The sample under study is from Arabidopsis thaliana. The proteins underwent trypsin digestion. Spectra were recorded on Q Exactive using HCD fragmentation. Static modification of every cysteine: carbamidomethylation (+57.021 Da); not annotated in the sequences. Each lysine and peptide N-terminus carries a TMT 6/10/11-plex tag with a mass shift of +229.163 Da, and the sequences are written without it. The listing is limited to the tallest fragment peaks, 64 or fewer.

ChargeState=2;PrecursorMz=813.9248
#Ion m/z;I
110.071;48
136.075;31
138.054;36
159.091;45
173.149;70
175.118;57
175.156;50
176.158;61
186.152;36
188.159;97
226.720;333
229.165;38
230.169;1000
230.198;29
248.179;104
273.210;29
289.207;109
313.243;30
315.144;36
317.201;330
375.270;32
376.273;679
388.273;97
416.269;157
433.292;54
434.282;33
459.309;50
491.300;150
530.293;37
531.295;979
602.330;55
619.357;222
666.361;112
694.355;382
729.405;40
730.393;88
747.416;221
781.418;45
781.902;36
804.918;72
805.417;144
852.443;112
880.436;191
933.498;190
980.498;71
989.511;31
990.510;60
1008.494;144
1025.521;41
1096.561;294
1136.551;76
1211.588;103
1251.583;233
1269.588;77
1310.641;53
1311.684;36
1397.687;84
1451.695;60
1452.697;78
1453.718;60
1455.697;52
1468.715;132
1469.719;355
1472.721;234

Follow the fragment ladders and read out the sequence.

The 2+ precursor at m/z 813.9248 corresponds to a neutral mass of 1625.835 Da.

y ladder as read from the C-terminus, with water plus a proton (19.018) as the base:
y1 376.273: +357.255 = K(+229.16)
y2 491.300: +115.027 = D
y3 619.357: +128.057 = Q
y4 747.416: +128.059 = Q
y5 933.498: +186.082 = W
y6 1096.561: +163.063 = Y
y7 1211.588: +115.027 = D
y8 1310.641: +99.053 = V
Final y -> MH+: 316.20 = S with the terminal +229.16

The b ions, taken from the N-terminus, build up from a proton (1.007):
b1 317.201: +316.194 = S with the terminal +229.16
b2 416.269: +99.068 = V
b3 531.295: +115.026 = D
b4 694.355: +163.060 = Y
b5 880.436: +186.081 = W
b6 1008.494: +128.058 = Q
b7 1136.551: +128.057 = Q
b8 1251.583: +115.032 = D
How far from the last b ion to MH+ minus water? 357.25 = K(+229.16)

For the matched peptide, SVDYWQQDK, the calculated mass is 1625.846 Da.

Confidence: very high
Annotated peaks: Imm-Y (136.075), Imm-W (159.091), cleaved tag (230.169), a1 (289.207), int. WQ (315.144), b1 (317.201), y1 (376.273), a2 (388.273), b2 (416.269), y2 (491.300), b3 (531.295), y3-NH3 (602.330), y3 (619.357), a4 (666.361), b4 (694.355), y4-H2O (729.405), y4-NH3 (730.393), y4 (747.416), prec-H2O^2+ (804.918), prec-NH3^2+ (805.417), a5 (852.443), b5 (880.436), y5 (933.498), a6 (980.498), b6 (1008.494), y6 (1096.561), b7 (1136.551), y7 (1211.588), b8 (1251.583), y8 (1310.641)